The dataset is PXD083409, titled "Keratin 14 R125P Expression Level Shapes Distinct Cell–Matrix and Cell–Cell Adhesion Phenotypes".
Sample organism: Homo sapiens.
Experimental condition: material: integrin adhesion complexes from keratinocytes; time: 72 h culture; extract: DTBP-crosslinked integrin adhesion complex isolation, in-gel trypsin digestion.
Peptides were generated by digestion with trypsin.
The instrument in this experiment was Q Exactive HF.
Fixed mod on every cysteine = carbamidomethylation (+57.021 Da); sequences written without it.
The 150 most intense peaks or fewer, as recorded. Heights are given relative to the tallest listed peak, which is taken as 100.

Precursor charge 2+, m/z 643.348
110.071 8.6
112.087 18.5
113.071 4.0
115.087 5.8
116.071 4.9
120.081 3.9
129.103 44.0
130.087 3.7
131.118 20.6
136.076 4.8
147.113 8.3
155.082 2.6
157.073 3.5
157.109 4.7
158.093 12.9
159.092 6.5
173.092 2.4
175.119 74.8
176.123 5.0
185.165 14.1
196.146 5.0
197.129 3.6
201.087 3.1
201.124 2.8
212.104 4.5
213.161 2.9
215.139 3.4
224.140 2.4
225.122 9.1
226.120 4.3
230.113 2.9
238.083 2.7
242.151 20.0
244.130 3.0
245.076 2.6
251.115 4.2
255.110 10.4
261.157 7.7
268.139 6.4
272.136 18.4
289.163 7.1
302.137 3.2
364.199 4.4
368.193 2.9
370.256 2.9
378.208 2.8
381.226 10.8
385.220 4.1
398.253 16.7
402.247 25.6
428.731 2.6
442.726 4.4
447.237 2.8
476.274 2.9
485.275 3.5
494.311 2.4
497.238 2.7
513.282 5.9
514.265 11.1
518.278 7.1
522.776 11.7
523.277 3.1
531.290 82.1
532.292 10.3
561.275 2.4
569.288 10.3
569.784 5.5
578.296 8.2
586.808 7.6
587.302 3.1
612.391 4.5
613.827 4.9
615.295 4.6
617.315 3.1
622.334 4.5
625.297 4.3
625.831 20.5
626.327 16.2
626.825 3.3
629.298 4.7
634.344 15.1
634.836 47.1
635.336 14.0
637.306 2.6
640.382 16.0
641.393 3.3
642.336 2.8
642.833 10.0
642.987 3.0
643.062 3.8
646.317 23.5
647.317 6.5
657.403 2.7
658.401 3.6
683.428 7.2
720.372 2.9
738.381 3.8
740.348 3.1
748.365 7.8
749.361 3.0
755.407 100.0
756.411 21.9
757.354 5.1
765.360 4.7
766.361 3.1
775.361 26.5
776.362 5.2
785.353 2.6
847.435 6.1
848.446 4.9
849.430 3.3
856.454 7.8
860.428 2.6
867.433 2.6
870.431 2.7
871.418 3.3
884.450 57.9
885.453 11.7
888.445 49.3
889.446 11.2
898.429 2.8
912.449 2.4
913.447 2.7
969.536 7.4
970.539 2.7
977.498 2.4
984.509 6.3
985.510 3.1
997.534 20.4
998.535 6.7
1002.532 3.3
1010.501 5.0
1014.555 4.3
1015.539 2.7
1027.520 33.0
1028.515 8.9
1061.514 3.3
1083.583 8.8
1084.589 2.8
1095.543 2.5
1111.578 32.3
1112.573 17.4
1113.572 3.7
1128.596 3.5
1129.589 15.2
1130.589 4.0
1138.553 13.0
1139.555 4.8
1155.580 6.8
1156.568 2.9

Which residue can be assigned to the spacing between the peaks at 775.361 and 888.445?
The distance between the peaks is 113.084, which fits the residue mass of leucine or isoleucine (L/I), 113.084.

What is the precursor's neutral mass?
Applying (m/z − 1.00728) × 2 yields 1284.681 Da.

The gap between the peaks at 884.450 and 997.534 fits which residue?
Gap: 113.084 | Match: leucine or isoleucine (L/I) | Residue mass: 113.084

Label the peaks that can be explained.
[(175.119, "y1"), (289.163, "y2"), (402.247, "y3"), (531.290, "y4"), (646.317, "y5"), (775.361, "y6"), (888.445, "y7"), (522.776, "y8^2+"), (586.808, "y9^2+"), (242.151, "b2"), (398.253, "b3"), (640.382, "b5"), (755.407, "b6"), (378.208, "b6^2+"), (884.450, "b7"), (442.726, "b7^2+"), (997.534, "b8"), (1111.578, "b9"), (157.109, "y1-H2O"), (158.093, "y1-NH3"), (272.136, "y2-NH3"), (385.220, "y3-NH3"), (513.282, "y4-H2O"), (514.265, "y4-NH3"), (757.354, "y6-H2O"), (870.431, "y7-H2O"), (871.418, "y7-NH3"), (1027.520, "y8-NH3"), (1155.580, "y9-NH3"), (578.296, "y9-NH3^2+"), (224.140, "b2-H2O"), (225.122, "b2-NH3"), (381.226, "b3-NH3"), (494.311, "b4-NH3"), (738.381, "b6-NH3"), (370.256, "a3"), (856.454, "a7"), (969.536, "a8"), (1083.583, "a9"), (634.344, "precursor-H2O^2+"), (634.836, "precursor-NH3^2+"), (245.076, "int. ED"), (112.087, "R-NH3 immonium"), (176.123, "y1 iso1"), (523.277, "y8^2+ iso1"), (532.292, "y4 iso1"), (635.336, "precursor-NH3^2+ iso1"), (647.317, "y5 iso1"), (756.411, "b6 iso1"), (776.362, "y6 iso1"), (885.453, "b7 iso1"), (889.446, "y7 iso1"), (970.539, "a8 iso1"), (998.535, "b8 iso1"), (1028.515, "y8-NH3 iso1"), (1084.589, "a9 iso1"), (1112.573, "b9 iso1"), (1113.572, "b9 iso2")]

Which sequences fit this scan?
LQRLEDELNR
Posterior probability: 0.99

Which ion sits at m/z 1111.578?
The ion at m/z 1111.578 is b9, corresponding to the first 9 residues (LQRLEDELN), charge 1+.